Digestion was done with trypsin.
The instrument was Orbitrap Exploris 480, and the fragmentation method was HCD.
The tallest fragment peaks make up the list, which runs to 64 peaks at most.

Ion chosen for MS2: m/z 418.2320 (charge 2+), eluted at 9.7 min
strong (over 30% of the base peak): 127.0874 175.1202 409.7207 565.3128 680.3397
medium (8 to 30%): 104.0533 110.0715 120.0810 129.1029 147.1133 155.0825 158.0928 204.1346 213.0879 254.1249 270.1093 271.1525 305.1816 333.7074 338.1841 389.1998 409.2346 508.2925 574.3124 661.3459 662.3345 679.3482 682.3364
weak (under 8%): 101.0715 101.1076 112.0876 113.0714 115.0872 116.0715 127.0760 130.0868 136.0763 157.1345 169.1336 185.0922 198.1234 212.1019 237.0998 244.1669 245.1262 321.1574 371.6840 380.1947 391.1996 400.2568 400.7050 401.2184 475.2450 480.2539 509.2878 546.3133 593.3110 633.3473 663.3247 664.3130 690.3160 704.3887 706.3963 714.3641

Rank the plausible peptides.
- RGGGGYLR - 0.90

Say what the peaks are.
| m/z | ion |
|---|---|
| 175.1202 | y1 |
| 508.2925 | y4 |
| 565.3128 | y5 |
| 271.1525 | b3 |
| 661.3459 | b7 |
| 158.0928 | y1-NH3 |
| 662.3345 | y7-NH3 |
| 254.1249 | b3-NH3 |
| 633.3473 | a7 |
| 409.7207 | prec-NH3++ |
| 391.1996 | int. GGYL |
| 112.0876 | immonium R-NH3 |
| 136.0763 | immonium Y |

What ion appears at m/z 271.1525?
Ion: b3. m/z: 271.1525. Corresponds to the first 3 residues (RGG), charge 1+.